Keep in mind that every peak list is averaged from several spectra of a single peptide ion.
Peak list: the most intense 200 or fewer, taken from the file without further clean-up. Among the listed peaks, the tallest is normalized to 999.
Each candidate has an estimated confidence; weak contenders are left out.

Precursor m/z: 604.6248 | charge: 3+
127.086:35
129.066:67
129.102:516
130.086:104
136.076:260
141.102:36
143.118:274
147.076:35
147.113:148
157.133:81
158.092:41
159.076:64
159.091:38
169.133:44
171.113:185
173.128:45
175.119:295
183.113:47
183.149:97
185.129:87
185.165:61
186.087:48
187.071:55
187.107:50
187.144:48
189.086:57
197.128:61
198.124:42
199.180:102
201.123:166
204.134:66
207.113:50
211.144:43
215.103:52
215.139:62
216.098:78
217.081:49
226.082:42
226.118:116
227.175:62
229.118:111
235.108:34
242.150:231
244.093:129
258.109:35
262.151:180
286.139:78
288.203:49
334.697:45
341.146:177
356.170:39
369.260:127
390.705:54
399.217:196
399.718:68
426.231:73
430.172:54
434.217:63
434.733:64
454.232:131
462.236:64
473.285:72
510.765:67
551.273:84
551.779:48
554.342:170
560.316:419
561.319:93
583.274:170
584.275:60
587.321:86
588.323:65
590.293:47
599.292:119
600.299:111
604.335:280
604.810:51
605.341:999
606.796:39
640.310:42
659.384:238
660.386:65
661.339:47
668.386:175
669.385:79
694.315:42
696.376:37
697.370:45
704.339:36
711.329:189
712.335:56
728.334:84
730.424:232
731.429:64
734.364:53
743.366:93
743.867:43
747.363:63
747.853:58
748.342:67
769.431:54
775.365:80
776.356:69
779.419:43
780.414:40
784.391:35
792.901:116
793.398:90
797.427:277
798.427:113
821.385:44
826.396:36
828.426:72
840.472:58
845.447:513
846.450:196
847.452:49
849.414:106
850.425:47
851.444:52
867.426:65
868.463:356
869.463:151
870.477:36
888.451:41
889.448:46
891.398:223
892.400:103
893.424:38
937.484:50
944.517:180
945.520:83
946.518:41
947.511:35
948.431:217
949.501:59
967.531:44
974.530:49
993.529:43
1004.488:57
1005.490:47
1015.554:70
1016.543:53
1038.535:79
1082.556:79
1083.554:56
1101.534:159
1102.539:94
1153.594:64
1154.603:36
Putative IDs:
1. PQDIEQPLYEHWEK - 99%
Molecular formula: C83H118N20O26
Calculated monoisotopic mass: 1810.8526 Da
Intensity explained: 21%
Protein: Valine--tRNA ligase (valS, P07118)
Fragment ions:
y(1)-H2O	129.10
y(1)-NH3	130.09
immonium Y	136.08
y(1)	147.11
immonium W	159.09
a(2)	198.12
b(2)	226.12
b(3)	341.15
a(4)	426.23
b(4)	454.23
y(3)	462.24
y(8)++	551.27
y(8)++ M+1	551.78
b(5)	583.27
b(5) M+1	584.28
y(4)	599.29
y(9)-NH3++	606.80
b(6)	711.33
b(6) M+1	712.34
y(5)	728.33
y(6)	891.40
y(6) M+1	892.40
y(7)	1004.49
y(7) M+1	1005.49
y(8)	1101.53
y(8) M+1	1102.54

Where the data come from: Source species: Escherichia coli. Fragmentation technique: HCD.